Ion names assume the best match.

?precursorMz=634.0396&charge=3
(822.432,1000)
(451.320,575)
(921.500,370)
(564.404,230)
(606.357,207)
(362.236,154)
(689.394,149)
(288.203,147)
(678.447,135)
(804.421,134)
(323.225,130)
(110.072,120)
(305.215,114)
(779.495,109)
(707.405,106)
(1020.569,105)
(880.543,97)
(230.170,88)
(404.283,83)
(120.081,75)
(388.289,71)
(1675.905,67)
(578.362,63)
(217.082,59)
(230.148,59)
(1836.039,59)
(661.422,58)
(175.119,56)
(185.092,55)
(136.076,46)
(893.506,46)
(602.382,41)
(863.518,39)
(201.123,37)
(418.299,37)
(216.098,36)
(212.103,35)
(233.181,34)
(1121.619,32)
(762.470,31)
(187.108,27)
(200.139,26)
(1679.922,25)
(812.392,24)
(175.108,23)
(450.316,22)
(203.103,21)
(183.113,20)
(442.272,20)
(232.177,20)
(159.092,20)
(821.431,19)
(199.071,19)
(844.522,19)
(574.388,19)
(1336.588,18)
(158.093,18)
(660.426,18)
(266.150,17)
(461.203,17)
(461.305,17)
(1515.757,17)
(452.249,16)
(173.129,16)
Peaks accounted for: 120.081: F immonium, 173.129: int(VT-CO), 175.108: int(TT-CO), 183.113: int(VT-H2O), 185.092: int(TT-H2O), 199.071: int(TD-H2O), 201.123: int(VT), 203.103: int(TT), 216.098: int(TN), 217.082: int(TD), 305.215: whole tag, 362.236: b1, 451.320: y1, 461.203: int(PFTD), 564.404: y2, 578.362: a3, 606.357: b3, 661.422: y3-NH3, 678.447: y3, 689.394: b4-H2O, 707.405: b4, 762.470: y4-NH3, 779.495: y4, 804.421: b5-H2O, 822.432: b5, 863.518: y5-NH3, 880.543: y5, 893.506: a6, 921.500: b6, 1020.569: b7, 1121.619: b8
Match: (tmtpro)-GPFTDVVTTNLK(tmtpro)
Match probability: 99%
Elemental formula: C74[13C]14H144N16[15N]4O25
Monoisotopic mass: 1899.0963 Da
Explained intensity: 74%
Cleavages seen: 10 of 11
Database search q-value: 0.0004
Neutral mass: 1899.097 Da
Residues the ladder does not order: P2-F3

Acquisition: Biological source: Python bivittatus. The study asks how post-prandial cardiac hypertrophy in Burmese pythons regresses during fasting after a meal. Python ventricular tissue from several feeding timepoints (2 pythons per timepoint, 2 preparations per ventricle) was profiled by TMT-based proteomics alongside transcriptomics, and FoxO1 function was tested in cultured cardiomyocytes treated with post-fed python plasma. The sample: material: heart ventricle tissue; mixed: pooled feeding timepoints (TMT multiplex). Proteolysis: trypsin. Acquisition was done on Q Exactive HF-X. Fragments with a clear isotope pattern were recalculated as singly charged ions.